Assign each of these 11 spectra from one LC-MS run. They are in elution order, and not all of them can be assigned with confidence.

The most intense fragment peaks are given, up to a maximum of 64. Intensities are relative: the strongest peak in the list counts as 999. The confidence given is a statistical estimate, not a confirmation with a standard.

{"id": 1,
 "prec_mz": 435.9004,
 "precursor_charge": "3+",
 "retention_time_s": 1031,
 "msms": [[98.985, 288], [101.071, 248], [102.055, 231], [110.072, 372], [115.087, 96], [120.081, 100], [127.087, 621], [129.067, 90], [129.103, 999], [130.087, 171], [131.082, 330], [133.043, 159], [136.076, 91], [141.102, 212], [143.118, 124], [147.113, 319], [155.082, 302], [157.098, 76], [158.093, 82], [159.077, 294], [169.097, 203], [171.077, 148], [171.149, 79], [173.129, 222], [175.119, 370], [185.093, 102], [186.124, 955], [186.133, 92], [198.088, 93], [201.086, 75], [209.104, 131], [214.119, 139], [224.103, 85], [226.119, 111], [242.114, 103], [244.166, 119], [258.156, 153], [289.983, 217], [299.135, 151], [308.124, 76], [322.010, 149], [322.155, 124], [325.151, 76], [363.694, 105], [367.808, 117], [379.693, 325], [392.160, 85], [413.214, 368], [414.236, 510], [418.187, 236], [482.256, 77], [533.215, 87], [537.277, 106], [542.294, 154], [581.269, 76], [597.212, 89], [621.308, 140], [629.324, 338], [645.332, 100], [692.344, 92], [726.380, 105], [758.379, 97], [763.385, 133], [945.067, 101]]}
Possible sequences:
1. NVQSLAAAHHEK picked at isotope +1 | fairly confident, 90%
Share of listed intensity explained: 36% | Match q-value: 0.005 | Precursor neutral mass: 1304.679 Da (M+1 peak)
Marked peaks: y1-H2O 129.103, a2 186.124, Imm-H 110.072, y3 413.214, y1 147.113, Imm-Q 101.071, Imm-E 102.055, y1-NH3 130.087, b5 542.294, y5 621.308, b2 214.119, y7 763.385, y10-H2O++ 537.277, y6 692.344, y9++ 482.256, b3-NH3 325.151

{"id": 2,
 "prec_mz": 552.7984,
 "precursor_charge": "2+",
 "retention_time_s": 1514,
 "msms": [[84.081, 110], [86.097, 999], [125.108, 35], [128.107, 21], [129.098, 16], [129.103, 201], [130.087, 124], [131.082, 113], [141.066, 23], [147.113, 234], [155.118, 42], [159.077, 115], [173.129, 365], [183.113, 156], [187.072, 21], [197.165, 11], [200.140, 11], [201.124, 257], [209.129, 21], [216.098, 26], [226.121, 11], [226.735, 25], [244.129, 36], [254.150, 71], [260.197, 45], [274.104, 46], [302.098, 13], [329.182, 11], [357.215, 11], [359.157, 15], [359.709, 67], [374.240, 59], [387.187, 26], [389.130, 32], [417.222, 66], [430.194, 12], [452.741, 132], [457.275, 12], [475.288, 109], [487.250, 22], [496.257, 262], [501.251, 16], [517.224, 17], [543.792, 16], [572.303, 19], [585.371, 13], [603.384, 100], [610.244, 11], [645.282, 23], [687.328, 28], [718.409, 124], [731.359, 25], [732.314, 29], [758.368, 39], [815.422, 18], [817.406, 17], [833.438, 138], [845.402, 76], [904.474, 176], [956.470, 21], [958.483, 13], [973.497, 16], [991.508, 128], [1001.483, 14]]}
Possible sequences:
1. LSADDKTNIK | confident, 99%
Share of listed intensity explained: 92% | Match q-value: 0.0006 | Precursor neutral mass: 1103.582 Da
Marked peaks: Imm-L/I 86.097, a2 173.129, y9++ 496.257, b2 201.124, y1 147.113, y1-H2O 129.103, y8 904.474, b2-H2O 183.113, y7 833.438, y8++ 452.741, y9 991.508, y6 718.409, y1-NH3 130.087, internal SA 159.077, internal SA-CO 131.082, Imm-K-NH3 84.081, y4 475.288, y5 603.384, b8 845.402, b3-H2O 254.150, y6++ 359.709, y7++ 417.222, y3 374.240, internal SAD 274.104, y2 260.197, internal DK 244.129, internal SADD 389.130, internal TN 216.098, b4 387.187, b7 731.359, internal SA-H2O 141.066, y9-H2O++ 487.250, internal AD 187.072, y7-H2O 815.422, a8 817.406, y9-H2O 973.497, precursor-H2O++ 543.792, internal DDK 359.157, internal ADD 302.098, b9 958.483, y5-H2O 585.371, internal ADDK 430.194, y4-H2O 457.275, y3-NH3 357.215, internal TNI 329.182

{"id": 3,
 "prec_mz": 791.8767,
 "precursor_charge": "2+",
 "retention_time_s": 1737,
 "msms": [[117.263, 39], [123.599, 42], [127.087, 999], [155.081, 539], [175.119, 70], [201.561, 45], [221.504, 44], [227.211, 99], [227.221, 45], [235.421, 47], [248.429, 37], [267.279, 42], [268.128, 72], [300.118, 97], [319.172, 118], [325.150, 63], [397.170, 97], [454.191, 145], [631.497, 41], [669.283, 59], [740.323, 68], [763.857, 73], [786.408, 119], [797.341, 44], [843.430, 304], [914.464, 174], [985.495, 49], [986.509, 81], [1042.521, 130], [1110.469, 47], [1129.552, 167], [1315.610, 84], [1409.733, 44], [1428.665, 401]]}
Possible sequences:
1. GPP[Oxidation]GESGAAGPSGP[Oxidation]IGSR | doubtful, 35%
2. GPP[Oxidation]GESGAAGP[Oxidation]SGPIGSR | doubtful, 35%
Positional isomers that this scan does not fully resolve.
Precursor neutral mass: 1581.739 Da
Marked peaks (top candidate): a2 127.087, b2 155.081, y16 1428.665, y9 843.430, y10 914.464, y13 1129.552, b5 454.191, y12 1042.521, y8 786.408, y3 319.172, internal P[Oxidation]GE 300.118, internal PP[Oxidation]GE 397.170, y15 1315.610, b3 268.128, y1 175.119, b9 740.323, b4 325.150, b8 669.283, y11 985.495, b10 797.341

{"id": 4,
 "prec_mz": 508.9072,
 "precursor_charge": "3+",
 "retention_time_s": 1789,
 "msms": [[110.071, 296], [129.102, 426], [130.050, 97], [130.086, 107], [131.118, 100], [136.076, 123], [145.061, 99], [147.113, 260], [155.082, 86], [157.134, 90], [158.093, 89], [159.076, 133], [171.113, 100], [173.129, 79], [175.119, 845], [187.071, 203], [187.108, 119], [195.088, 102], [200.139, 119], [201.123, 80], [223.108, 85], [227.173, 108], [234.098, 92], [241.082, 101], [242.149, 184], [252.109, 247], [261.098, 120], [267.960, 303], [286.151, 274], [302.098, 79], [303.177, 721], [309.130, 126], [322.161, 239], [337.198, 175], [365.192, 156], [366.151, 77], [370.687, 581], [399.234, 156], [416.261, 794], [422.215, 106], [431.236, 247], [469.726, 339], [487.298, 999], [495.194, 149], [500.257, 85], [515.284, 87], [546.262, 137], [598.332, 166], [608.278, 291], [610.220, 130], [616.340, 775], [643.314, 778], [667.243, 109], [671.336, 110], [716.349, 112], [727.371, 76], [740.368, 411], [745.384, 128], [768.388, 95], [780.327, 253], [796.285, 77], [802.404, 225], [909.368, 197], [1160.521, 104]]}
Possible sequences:
1. IGGHGGEDGEEALQR | leaning, 75%
Precursor neutral mass: 1523.700 Da
Marked peaks: y4 487.298, y1 175.119, y3 416.261, y5 616.340, y2 303.177, Imm-H 110.071, b7 608.278, y2-NH3 286.151, b9 780.327, internal GGH 252.109, y7 802.404, internal GE 187.071, b10 909.368, internal LQ 242.149, a4 337.198, y5-H2O 598.332, b4 365.192, y3-NH3 399.234, internal GE-CO 159.076, y6 745.384, internal GGHG 309.130, a3 200.139, b5 422.215, y11 1160.521, internal GH 195.088, b2 171.113, y1-NH3 158.093, internal GED 302.098, y6-H2O 727.371

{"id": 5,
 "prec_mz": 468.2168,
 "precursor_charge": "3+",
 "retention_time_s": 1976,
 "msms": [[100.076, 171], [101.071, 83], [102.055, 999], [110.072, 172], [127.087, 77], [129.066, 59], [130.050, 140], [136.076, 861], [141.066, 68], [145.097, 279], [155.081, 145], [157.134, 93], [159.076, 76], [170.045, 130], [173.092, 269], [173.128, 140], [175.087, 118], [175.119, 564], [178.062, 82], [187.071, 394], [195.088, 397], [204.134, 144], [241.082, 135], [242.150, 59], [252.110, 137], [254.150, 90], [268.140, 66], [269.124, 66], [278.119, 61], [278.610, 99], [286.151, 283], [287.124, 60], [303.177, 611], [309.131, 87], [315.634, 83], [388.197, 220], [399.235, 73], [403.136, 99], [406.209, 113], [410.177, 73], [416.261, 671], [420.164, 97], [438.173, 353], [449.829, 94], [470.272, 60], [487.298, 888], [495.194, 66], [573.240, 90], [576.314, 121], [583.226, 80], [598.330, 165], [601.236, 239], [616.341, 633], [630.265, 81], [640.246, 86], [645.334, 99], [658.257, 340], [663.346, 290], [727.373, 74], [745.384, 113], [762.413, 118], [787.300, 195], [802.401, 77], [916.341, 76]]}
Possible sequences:
1. GHGGEYGEEALQR | confident, 99%
Share of listed intensity explained: 71% | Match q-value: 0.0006 | Precursor neutral mass: 1401.629 Da
Marked peaks: Imm-E 102.055, y4 487.298, Imm-Y 136.076, y3 416.261, y5 616.341, y2 303.177, y1 175.119, b2 195.088, internal GE 187.071, b5 438.173, b7 658.257, y2-NH3 286.151, b6 601.236, b8 787.300, Imm-H 110.072, y5-H2O 598.330, b3 252.110, y6 745.384, b5-H2O 420.164, a6 573.240, b4 309.131, b7-H2O 640.246, Imm-Q 101.071, a7 630.265, b6-H2O 583.226, y7 802.401, internal GE-CO 159.076, b9 916.341, y6-H2O 727.373, a5 410.177, y3-NH3 399.235, y4-NH3 470.272, internal LQ 242.150

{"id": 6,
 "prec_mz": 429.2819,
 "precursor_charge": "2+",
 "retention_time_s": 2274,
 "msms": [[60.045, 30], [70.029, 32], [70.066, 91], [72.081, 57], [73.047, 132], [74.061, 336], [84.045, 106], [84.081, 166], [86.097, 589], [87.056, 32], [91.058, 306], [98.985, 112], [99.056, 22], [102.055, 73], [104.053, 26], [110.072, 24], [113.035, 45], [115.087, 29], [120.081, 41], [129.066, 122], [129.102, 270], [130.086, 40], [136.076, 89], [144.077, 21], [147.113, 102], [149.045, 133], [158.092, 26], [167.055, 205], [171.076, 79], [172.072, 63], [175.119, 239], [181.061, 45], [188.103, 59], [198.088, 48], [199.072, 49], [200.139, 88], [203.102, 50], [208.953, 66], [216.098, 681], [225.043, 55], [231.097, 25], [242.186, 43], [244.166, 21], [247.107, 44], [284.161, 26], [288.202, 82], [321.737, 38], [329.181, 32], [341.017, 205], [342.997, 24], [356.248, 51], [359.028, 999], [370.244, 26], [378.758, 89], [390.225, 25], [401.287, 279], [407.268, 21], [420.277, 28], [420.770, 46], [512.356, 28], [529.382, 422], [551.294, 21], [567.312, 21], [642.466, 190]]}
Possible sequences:
1. [Carbamidomethyl]-GTLKILR | leaning, 65%
Precursor neutral mass: 856.549 Da
Marked peaks: b2 216.098, Imm-L/I 86.097, y4 529.382, Imm-T 74.061, y3 401.287, y1 175.119, y5 642.466, Imm-K-NH3 84.081, y2 288.202, a2 188.103, b2-H2O 198.088, precursor-NH3++ 420.770, y5++ 321.737, a1 87.056, b3 329.181, precursor-H2O++ 420.277, y4-NH3 512.356, y1-NH3 158.092

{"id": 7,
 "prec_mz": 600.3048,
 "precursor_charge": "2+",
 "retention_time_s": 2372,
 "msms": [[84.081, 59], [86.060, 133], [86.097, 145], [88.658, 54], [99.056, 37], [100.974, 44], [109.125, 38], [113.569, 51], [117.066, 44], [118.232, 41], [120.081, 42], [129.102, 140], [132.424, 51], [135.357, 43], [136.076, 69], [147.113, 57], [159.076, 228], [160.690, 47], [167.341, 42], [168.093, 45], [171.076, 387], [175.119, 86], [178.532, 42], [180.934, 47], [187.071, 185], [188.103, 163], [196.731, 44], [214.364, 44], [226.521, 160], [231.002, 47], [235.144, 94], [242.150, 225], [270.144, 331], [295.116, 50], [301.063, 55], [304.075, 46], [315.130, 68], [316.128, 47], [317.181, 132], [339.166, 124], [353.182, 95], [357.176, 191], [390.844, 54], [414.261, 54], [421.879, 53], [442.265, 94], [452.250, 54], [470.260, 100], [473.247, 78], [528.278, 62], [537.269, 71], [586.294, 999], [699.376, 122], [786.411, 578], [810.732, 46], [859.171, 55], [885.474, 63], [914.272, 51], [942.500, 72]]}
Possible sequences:
1. GSP[Oxidation]GVSLP[Oxidation]GPSGR | leaning, 75%
Precursor neutral mass: 1198.595 Da
Marked peaks: y6 586.294, y8 786.411, internal P[Oxidation]GV 270.144, internal SP[Oxidation]GV 357.176, Imm-L/I 86.097, y7 699.376, internal P[Oxidation]GVSL 470.260, y1 175.119, y5 473.247, y10 942.500, b4 315.130, y9 885.474, y11++ 528.278, a2 117.066

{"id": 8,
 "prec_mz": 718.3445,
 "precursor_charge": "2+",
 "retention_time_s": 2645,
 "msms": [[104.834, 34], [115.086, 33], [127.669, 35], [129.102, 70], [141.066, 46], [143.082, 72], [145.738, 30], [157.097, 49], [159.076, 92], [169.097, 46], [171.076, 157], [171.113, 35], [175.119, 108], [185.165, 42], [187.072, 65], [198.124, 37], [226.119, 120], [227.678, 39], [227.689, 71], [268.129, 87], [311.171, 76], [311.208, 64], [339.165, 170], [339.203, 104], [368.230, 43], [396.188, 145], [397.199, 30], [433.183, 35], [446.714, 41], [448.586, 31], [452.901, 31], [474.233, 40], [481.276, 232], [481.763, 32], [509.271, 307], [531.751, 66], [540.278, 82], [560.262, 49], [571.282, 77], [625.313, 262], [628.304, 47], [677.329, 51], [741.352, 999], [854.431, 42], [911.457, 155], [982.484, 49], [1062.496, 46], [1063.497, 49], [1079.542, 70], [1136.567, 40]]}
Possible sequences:
1. GEPGPSGLP[Oxidation]GPP[Oxidation]GER | leaning, 75%
Precursor neutral mass: 1434.674 Da
Marked peaks: y7 741.352, internal PGPSGL 509.271, y13++ 625.313, internal PGPS 339.165, internal P[Oxidation]G 171.076, y9 911.457, internal PGPSG 396.188, y1 175.119, a2 159.076, internal P[Oxidation]GP 268.129, y5 571.282, internal P[Oxidation]G-CO 143.082, b2 187.072, b8-H2O 677.329, y6 628.304, y8 854.431, y4 474.233, internal GL 171.113

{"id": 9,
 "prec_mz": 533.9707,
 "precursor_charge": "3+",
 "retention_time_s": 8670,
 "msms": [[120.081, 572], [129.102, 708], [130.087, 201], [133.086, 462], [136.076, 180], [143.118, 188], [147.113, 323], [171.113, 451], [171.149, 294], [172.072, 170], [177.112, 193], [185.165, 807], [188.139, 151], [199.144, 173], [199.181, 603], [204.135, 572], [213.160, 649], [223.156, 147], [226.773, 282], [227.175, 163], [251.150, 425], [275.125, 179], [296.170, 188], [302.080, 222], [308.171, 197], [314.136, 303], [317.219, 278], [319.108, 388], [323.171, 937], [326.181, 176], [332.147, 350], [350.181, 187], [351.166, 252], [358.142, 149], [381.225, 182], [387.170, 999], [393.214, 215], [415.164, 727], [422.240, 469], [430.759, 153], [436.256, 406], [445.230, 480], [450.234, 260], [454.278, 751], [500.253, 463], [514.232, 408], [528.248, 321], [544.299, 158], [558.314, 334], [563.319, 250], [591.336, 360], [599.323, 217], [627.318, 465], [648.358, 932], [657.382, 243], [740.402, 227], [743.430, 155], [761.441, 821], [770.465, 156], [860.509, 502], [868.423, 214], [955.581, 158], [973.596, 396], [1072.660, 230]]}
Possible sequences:
1. GLP[Oxidation]GPP[Oxidation]GRKGPVGPPGK | doubtful, 5%
2. GLP[Oxidation]GPPGRKGPVGPP[Oxidation]GK | doubtful, 5%
3. GLPGPPGRKGP[Oxidation]VGPP[Oxidation]GK | doubtful, 5%
4. GLPGPPGRKGPVGP[Oxidation]P[Oxidation]GK | doubtful, 5%
Positional isomers that this scan does not fully resolve.
Precursor neutral mass: 1598.890 Da
Marked peaks (top candidate): b4-H2O 323.171, y1-H2O 129.102, y2 204.135, b2 171.113, y1 147.113, y1-NH3 130.087, a2 143.118

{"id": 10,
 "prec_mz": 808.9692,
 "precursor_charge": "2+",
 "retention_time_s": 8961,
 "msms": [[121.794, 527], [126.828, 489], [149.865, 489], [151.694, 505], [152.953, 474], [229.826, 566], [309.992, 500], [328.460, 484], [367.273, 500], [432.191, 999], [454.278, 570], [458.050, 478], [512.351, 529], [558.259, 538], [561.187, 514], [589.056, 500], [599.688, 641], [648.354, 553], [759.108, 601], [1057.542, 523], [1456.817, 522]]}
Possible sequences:
1. LGNM[Oxidation]IVIVLGHHLGK | tentative, 50%
Precursor neutral mass: 1615.924 Da
Marked peaks: b4 432.191, y4 454.278, y6 648.354

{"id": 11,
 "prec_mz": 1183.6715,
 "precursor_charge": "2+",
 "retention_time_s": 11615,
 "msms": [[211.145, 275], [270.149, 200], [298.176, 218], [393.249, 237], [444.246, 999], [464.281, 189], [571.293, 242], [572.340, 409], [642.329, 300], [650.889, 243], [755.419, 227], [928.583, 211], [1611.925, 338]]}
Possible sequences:
1. PLSLC[Carbamidomethyl]ALTAVDQSVLLLKPEAK | fairly confident, 90%
Share of listed intensity explained: 79% | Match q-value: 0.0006 | Precursor neutral mass: 2365.328 Da
Marked peaks: y4 444.246, y5 572.340, y15 1611.925, b6 642.329, b2 211.145, b5 571.293, b4-H2O 393.249, b7 755.419, b3 298.176

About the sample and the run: The biological source of the sample is Rattus norvegicus. CSF EVs isolated by size-exclusion columns, lysed in RIPA, chloroform/methanol precipitated, reduced, alkylated, trypsin digested, C18 desalted; nanoLC-MS/MS on Q Exactive HF-X with HCD, label-free quantitation, triplicate injections. The sample: strain: Wistar; material: cerebrospinal fluid extracellular vesicles; extract: size-exclusion EV isolation, RIPA lysis, tryptic digest. Protease: trypsin. These spectra were measured on Q Exactive HF-X.